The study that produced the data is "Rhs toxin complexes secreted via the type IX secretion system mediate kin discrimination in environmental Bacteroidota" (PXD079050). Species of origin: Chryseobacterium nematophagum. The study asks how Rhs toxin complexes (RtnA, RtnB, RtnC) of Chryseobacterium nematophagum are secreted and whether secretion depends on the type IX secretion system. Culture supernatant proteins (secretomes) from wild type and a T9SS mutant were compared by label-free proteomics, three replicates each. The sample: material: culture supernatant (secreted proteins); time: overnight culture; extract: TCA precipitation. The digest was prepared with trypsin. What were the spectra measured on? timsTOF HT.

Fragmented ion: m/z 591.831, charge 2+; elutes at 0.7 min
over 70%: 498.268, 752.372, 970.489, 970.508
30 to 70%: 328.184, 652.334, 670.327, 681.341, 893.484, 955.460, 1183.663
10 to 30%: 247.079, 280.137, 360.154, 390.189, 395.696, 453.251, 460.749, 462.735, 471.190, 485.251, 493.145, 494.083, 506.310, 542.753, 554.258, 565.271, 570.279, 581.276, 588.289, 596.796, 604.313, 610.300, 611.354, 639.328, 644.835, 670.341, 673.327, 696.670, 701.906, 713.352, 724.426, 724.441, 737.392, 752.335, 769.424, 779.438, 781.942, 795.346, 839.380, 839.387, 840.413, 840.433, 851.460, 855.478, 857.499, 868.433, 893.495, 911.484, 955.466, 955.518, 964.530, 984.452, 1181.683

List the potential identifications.
* LVDMLIHAASL - 99%

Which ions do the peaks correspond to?
b3 328.18
y5 498.27
y6 611.35
y7 724.44
y8 855.48
b8 893.50
b9 964.53
y9 970.51

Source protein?
Glyceraldehyde-3-phosphate dehydrogenase (gap, A0A3M7L5I1), residues 324 to 334.